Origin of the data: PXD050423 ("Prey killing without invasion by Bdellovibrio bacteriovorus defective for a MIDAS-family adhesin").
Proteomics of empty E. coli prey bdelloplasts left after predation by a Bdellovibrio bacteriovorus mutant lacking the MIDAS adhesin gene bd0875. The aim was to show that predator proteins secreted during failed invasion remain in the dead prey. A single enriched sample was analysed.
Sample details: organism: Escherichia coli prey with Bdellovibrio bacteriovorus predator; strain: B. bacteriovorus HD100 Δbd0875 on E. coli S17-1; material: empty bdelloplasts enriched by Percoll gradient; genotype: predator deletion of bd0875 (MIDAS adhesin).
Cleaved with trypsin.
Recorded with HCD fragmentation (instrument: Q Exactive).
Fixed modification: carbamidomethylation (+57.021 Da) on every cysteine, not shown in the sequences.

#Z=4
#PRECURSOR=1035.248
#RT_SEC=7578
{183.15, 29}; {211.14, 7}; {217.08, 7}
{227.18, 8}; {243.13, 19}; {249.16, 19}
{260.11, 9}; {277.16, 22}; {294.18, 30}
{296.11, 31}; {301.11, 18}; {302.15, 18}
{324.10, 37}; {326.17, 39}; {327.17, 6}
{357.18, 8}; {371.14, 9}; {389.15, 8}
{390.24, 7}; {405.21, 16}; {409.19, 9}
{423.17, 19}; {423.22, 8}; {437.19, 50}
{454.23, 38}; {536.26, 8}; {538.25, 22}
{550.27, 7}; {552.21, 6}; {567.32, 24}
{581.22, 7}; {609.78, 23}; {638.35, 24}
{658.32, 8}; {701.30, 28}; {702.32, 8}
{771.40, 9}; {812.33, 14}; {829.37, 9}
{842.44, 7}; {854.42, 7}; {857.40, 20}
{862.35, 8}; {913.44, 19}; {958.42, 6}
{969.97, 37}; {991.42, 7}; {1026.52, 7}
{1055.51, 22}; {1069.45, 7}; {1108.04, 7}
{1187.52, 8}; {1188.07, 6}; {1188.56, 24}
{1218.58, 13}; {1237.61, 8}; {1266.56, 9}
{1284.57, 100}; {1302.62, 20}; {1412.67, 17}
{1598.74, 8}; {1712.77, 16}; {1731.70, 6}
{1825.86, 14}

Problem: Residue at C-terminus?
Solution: K, lysine.

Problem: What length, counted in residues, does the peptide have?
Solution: Peptide length = 35 residues.

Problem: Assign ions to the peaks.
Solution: 183.15 = int(PI-CO) | 211.14 = int(PI) | 217.08 = int(TD) | 227.18 = int(IL) | 243.13 = int(LE) | 260.11 = int(VC) | 277.16 = y2-NH3 | 294.18 = y2 | 296.11 = int(CY-CO) | 301.11 = int(NGE) | 302.15 = b3 | 324.10 = int(CY) | 326.17 = int(PID) | 357.18 = int(IDQ) | 371.14 = int(EVC-H2O) | 389.15 = int(EVC) | 390.24 = int(YIL) | 405.21 = y3-H2O | 423.17 = int(VCY) | 423.22 = y3 | 437.19 = int(CYI) | 454.23 = int(PIDQ) | 538.25 = y4 | 550.27 = int(CYIL) | 552.21 = int(EVCY) | 567.32 = int(PIDQL) | 638.35 = int(PIDQLA) | 658.32 = b6 | 771.40 = b7 | 829.37 = y6 | 842.44 = b8 | 913.44 = y15^2 | 958.42 = y7 | 969.97 = y16^2 | 1026.52 = y17^2 | 1069.45 = y8-NH3 | 1108.04 = y18^2 | 1187.52 = y9 | 1188.07 = y19^2 | 1237.61 = y20^2 | 1266.56 = y10-H2O | 1284.57 = y10 | 1412.67 = y11 | 1598.74 = y13 | 1712.77 = y14 | 1825.86 = y15

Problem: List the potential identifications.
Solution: GFPIDQLATDSNYLEVCYILLNGEKPTQEQYDEFK (prob. 0.99)

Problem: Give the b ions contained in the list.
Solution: b3, b6, b7 and b8.

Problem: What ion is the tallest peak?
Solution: The identity of the m/z 1284.57 peak is y10: the last 10 residues (PTQEQYDEFK), charge 1+.

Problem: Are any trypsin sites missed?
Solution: Missed sites: 0.

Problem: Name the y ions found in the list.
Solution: y2, y3, y4, y6, y7, y9, y10, y11, y13, y14, y15, y16, y17, y18, y19 and y20.